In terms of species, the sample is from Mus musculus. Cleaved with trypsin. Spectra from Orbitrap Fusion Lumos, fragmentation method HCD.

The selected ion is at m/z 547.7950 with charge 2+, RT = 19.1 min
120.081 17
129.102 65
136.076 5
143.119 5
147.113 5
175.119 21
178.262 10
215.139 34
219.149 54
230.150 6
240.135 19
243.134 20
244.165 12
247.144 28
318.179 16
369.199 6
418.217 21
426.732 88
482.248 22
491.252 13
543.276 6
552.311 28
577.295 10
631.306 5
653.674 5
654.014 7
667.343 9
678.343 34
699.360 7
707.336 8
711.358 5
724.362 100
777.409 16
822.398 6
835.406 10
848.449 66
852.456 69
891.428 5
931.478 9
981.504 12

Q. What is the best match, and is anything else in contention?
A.
1. LEKGDYTIR (confident, 99%)

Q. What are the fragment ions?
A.
| m/z | ion |
|---|---|
| 136.076 | imm Y |
| 175.119 | y1 |
| 215.139 | a2 |
| 243.134 | b2 |
| 418.217 | y7-NH3++ |
| 426.732 | y7++ |
| 482.248 | y8-H2O++ |
| 491.252 | y8++ |
| 543.276 | b5 |
| 552.311 | y4 |
| 667.343 | y5 |
| 707.336 | y6-NH3 |
| 724.362 | y6 |
| 852.456 | y7 |
| 981.504 | y8 |

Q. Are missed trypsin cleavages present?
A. n = 1; after K3.

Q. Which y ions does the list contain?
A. y1, y4, y5, y6, y7 and y8.

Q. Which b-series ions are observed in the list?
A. b2 and b5.